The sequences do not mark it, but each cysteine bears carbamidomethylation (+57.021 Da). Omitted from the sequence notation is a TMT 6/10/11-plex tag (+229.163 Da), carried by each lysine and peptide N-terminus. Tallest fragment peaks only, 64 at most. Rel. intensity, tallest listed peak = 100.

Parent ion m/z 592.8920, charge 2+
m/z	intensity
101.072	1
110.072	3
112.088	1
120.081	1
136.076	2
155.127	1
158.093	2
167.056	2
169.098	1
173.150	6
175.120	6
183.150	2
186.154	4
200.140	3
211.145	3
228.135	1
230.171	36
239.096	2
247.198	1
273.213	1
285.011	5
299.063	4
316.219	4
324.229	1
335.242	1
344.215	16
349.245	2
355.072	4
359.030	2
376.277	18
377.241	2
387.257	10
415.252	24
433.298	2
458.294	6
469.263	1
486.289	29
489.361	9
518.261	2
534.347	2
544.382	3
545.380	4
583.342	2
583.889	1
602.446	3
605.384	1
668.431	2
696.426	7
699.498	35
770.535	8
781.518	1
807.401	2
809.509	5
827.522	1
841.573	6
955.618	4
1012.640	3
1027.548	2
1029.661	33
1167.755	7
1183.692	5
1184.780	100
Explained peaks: {"y1": 376.277, "y2": 489.361, "y3": 602.446, "y4": 699.498, "y5": 770.535, "y6": 841.573, "b1": 344.215, "b2": 415.252, "b3": 486.289, "b4": 583.342, "b5": 696.426, "b6": 809.509, "b3-NH3": 469.263, "a1": 316.219, "a2": 387.257, "a3": 458.294, "a5": 668.431, "a6": 781.518, "parent-H2O 2+": 583.889, "parent": 1184.780, "int. AP": 169.098, "int. PL-CO": 183.150, "int. PL": 211.145, "int. PLL": 324.229, "tag ion": 230.171}
Top candidate: NAAPLLK 99%
Modified residues: only the fixed ones; Chemical formula: C49[13C]8H99N11[15N]2O13; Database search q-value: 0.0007; Species: Cupriavidus necator

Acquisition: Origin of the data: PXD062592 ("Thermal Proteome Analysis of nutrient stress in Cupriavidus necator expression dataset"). Source organism: Cupriavidus necator H16. Protease used: trypsin. Mass spectrometer used: Q Exactive. Fragment peaks have been charge-reduced to 1+ wherever their charge could be determined.